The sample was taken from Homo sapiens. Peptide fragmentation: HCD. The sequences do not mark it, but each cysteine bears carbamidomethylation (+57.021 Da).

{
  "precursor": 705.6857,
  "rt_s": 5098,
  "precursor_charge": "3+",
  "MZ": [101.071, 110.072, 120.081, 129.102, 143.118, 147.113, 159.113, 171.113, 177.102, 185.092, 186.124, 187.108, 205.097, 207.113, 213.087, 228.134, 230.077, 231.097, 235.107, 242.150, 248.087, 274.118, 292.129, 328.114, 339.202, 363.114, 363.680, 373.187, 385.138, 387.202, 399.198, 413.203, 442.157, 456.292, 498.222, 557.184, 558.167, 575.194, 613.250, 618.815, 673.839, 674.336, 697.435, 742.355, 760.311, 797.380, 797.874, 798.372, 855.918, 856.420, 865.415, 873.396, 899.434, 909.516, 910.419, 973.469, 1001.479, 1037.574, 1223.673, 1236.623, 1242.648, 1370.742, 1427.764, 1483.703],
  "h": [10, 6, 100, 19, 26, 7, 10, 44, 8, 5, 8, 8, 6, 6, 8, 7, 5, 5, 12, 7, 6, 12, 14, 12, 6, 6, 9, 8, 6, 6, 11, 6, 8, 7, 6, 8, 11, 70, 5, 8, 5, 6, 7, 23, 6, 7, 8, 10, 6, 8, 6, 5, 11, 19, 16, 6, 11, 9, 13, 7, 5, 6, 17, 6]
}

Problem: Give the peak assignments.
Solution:
ion	m/z
y2+ +ND	248.087
y3+ +N(deam)	363.114
y5+ +PD	575.194
y7+ +GK	760.311
y8+ +L	873.396
y13+	1483.703
y13++	742.355
y15++ +VQ	855.918
y16++ +S	899.434
y18++ +GF	1001.479
b2+ +IG	171.113
b11+	1242.648
y2-H2O+	230.077
y5-H2O+	557.184
y5-NH3+	558.167
y14-H2O++	797.380
y14-NH3++	797.874
b4-H2O+	387.202
a2+	143.118
internal-SV-CO	159.113
internal-GF-CO	177.102
internal-PD-CO	185.092
internal-GK	186.124
internal-SV	187.108
internal-GF	205.097
internal-FS-CO	207.113
internal-PD	213.087
internal-VQ	228.134
internal-FS	235.107
internal-GFS-H2O	274.118
internal-GFS	292.129
internal-PDN(deam)	328.114
internal-PDN(deam)N	442.157
Q immonium	101.071
F immonium	120.081
y14-NH3++ iso1	798.372
y15++ iso1	856.420

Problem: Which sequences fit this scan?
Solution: IGFSVQPDRLELGKPDN(deam)ND
Confidence: 0.95